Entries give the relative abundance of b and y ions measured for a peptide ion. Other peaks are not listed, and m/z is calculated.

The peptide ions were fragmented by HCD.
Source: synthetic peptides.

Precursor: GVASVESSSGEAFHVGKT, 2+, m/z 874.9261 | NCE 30
[
157.097, 290 (b(2))
228.134, 280 (b(3))
248.160, 50 (y(2))
305.182, 400 (y(3))
315.166, 360 (b(4))
404.250, 230 (y(4))
414.235, 120 (b(5))
541.309, 470 (y(5))
543.277, 90 (b(6))
603.791, 70 (y(12)^2+)
668.312, 120 (y(13)^2+)
688.378, 150 (y(6))
717.847, 150 (y(14)^2+)
759.415, 130 (y(7))
761.363, 260 (y(15)^2+)
796.881, 310 (y(16)^2+)
888.457, 70 (y(8))
945.479, 250 (y(9))
1032.511, 340 (y(10))
1119.543, 390 (y(11))
1206.575, 829 (y(12))
1335.618, 999 (y(13))
1345.602, 120 (b(14))
1434.686, 150 (y(14))
1444.670, 130 (b(15))
1521.718, 160 (y(15))
]

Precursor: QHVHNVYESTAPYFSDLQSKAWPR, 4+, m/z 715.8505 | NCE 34
[
175.119, 549 (y(1))
266.125, 90 (b(2))
272.172, 719 (y(2))
308.651, 210 (b(5)^2+)
358.185, 250 (b(6)^2+)
365.193, 90 (b(3))
399.188, 80 (b(10)^3+)
455.218, 90 (b(12)^3+)
458.251, 390 (y(3))
493.283, 110 (y(8)^2+)
502.252, 200 (b(4))
504.238, 320 (b(8)^2+)
529.288, 440 (y(4))
532.272, 270 (y(13)^3+)
550.796, 150 (y(9)^2+)
594.312, 230 (y(10)^2+)
616.295, 240 (b(5))
657.383, 240 (y(5))
667.846, 490 (y(11)^2+)
682.323, 80 (b(12)^2+)
715.363, 500 (b(6))
744.415, 689 (y(6))
749.378, 430 (y(12)^2+)
797.904, 999 (y(13)^2+)
833.423, 230 (y(14)^2+)
872.474, 500 (y(7))
878.427, 180 (b(7))
927.463, 170 (y(16)^2+)
985.558, 380 (y(8))
1073.516, 200 (y(18)^2+)
1100.585, 260 (y(9))
1187.617, 519 (y(10))
1334.685, 430 (y(11))
1497.749, 80 (y(12))
1594.801, 110 (y(13))
]

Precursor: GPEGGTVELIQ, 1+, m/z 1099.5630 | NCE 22
[
499.215, 30 (b(6))
502.287, 30 (y(4))
598.283, 140 (b(7))
601.356, 20 (y(5))
727.326, 180 (b(8))
759.425, 10 (y(7))
816.446, 50 (y(8))
840.410, 480 (b(9))
953.494, 999 (b(10))
]

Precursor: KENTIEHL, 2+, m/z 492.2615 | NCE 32
[
132.102, 50 (y(1))
258.145, 100 (b(2))
269.161, 999 (y(2))
372.188, 50 (b(3))
398.203, 300 (y(3))
426.714, 480 (b(7)^2+)
473.235, 60 (b(4))
511.287, 130 (y(4))
586.320, 80 (b(5))
612.335, 130 (y(5))
715.362, 579 (b(6))
726.378, 460 (y(6))
852.421, 150 (b(7))
855.421, 569 (y(7))
]

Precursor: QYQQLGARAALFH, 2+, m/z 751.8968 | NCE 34
[
156.077, 999 (y(1))
292.129, 100 (b(2))
303.145, 220 (y(2))
416.229, 30 (y(3))
420.188, 90 (b(3))
487.266, 10 (y(4))
548.246, 10 (b(4))
558.303, 10 (y(5))
606.336, 20 (y(11)^2+)
674.362, 30 (b(12)^2+)
687.867, 10 (y(12)^2+)
714.405, 20 (y(6))
785.442, 20 (y(7))
842.463, 170 (y(8))
955.547, 110 (y(9))
1083.606, 100 (y(10))
1087.564, 30 (b(10))
1200.648, 50 (b(11))
1211.664, 100 (y(11))
1347.717, 120 (b(12))
1374.728, 10 (y(12))
]

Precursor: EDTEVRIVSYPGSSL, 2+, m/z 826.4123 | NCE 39
[
132.102, 280 (y(1))
219.134, 430 (y(2))
245.077, 90 (b(2))
306.166, 110 (y(3))
346.124, 110 (b(3))
363.187, 50 (y(4))
460.240, 999 (y(5))
475.167, 190 (b(4))
574.235, 80 (b(5))
623.304, 60 (y(6))
730.337, 450 (b(6))
843.421, 170 (b(7))
942.489, 150 (b(8))
1029.521, 400 (b(9))
1078.589, 50 (y(10))
1177.658, 50 (y(11))
1192.584, 370 (b(10))
1346.659, 60 (b(12))
1433.691, 30 (b(13))
]

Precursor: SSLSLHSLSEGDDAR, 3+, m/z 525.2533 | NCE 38
[
175.071, 190 (b(2))
175.119, 150 (y(1))
246.156, 999 (y(2))
288.155, 50 (b(3))
361.183, 250 (y(3))
476.210, 40 (y(4))
533.231, 310 (y(5))
543.744, 170 (y(10)^2+)
625.330, 50 (b(6))
643.802, 30 (y(12)^2+)
662.274, 120 (y(6))
700.344, 20 (y(13)^2+)
712.362, 30 (b(7))
749.306, 340 (y(7))
862.390, 200 (y(8))
949.422, 490 (y(9))
1086.481, 90 (y(10))
1199.565, 10 (y(11))
]

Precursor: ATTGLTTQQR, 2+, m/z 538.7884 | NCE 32
[
173.092, 120 (b(2))
175.119, 80 (y(1))
303.178, 70 (y(2))
317.169, 10 (y(5)^2+)
331.161, 40 (b(4))
373.711, 20 (y(6)^2+)
431.236, 110 (y(3))
444.245, 60 (b(5))
452.746, 20 (y(8)^2+)
532.284, 360 (y(4))
545.293, 80 (b(6))
633.331, 999 (y(5))
746.416, 230 (y(6))
803.437, 579 (y(7))
904.485, 450 (y(8))
1005.532, 20 (y(9))
]

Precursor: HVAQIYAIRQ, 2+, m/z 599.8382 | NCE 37
[
147.076, 280 (y(1))
237.135, 470 (b(2))
303.178, 40 (y(2))
308.172, 50 (b(3))
416.262, 20 (y(3))
436.230, 60 (b(4))
487.299, 50 (y(4))
549.314, 30 (b(5))
650.362, 180 (y(5))
763.446, 140 (y(6))
783.415, 30 (b(7))
891.505, 170 (y(7))
896.499, 10 (b(8))
962.542, 999 (y(8))
1061.610, 300 (y(9))
]

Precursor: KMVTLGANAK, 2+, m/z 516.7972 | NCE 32
[
147.113, 145 (y(1))
218.150, 92 (y(2))
260.143, 145 (b(2))
332.193, 118 (y(3))
359.211, 158 (b(3))
403.230, 66 (y(4))
460.251, 381 (y(5))
573.336, 329 (y(6))
630.364, 26 (b(6))
674.383, 697 (y(7))
701.401, 53 (b(7))
773.452, 999 (y(8))
815.444, 53 (b(8))
886.482, 79 (b(9))
904.492, 736 (y(9))
]

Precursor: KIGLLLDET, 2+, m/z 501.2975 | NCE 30
[
120.066, 999 (y(1))
242.186, 100 (b(2))
249.108, 100 (y(2))
364.135, 70 (y(3))
377.247, 20 (b(7)^2+)
412.292, 220 (b(4))
477.219, 40 (y(4))
525.376, 480 (b(5))
590.303, 20 (y(5))
638.460, 440 (b(6))
753.487, 739 (b(7))
882.529, 440 (b(8))
]

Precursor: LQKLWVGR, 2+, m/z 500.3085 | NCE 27
[
175.119, 50 (y(1))
232.140, 80 (y(2))
242.150, 460 (b(2))
331.209, 110 (y(3))
370.245, 80 (b(3))
379.737, 400 (y(6)^2+)
443.767, 140 (y(7)^2+)
483.329, 120 (b(4))
517.288, 509 (y(4))
630.372, 749 (y(5))
669.408, 20 (b(5))
758.467, 999 (y(6))
768.477, 30 (b(6))
]